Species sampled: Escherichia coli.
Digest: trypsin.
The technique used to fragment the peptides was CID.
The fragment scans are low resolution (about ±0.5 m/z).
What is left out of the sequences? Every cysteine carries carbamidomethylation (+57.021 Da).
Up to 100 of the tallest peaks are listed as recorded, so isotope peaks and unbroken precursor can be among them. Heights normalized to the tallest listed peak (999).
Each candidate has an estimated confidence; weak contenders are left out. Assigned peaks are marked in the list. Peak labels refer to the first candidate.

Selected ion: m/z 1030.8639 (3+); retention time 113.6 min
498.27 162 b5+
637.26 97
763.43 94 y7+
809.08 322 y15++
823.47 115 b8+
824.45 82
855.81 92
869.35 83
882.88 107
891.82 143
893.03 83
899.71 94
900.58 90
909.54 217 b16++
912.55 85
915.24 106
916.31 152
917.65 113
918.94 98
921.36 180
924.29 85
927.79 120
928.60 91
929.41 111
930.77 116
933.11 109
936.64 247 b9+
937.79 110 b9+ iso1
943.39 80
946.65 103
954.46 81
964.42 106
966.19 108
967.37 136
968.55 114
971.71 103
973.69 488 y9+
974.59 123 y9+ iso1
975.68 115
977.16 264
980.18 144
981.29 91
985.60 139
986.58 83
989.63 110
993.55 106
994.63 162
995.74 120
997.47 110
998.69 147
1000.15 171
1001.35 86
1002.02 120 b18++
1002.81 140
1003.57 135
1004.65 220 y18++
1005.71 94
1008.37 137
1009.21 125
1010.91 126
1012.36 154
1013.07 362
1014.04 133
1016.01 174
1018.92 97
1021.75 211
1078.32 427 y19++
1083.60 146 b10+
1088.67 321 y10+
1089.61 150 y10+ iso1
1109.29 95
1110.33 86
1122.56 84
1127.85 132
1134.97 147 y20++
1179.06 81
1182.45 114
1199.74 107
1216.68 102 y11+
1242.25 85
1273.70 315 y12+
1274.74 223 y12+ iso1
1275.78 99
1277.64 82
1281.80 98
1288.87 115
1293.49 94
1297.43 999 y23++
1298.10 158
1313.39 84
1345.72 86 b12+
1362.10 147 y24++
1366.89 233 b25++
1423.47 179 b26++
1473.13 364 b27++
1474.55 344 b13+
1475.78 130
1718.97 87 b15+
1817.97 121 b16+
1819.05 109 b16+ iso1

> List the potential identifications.
AIALEPDLIM[Oxidation]FDEPFVGQDPITM[Oxidation]GVLVK
Match confidence: very high

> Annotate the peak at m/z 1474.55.
mz=1474.55; ion=b13+; description=the first 13 residues (AIALEPDLIMFDE), charge 1+

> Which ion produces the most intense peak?
The ion y23++ accounts for m/z 1297.43: the last 23 residues (PDLIMFDEPFVGQDPITMGVLVK), charge 2+.

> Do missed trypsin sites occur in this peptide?
Zero missed sites.

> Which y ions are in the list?
y7, y9, y10, y11, y12, y15, y18, y19, y20, y23 and y24.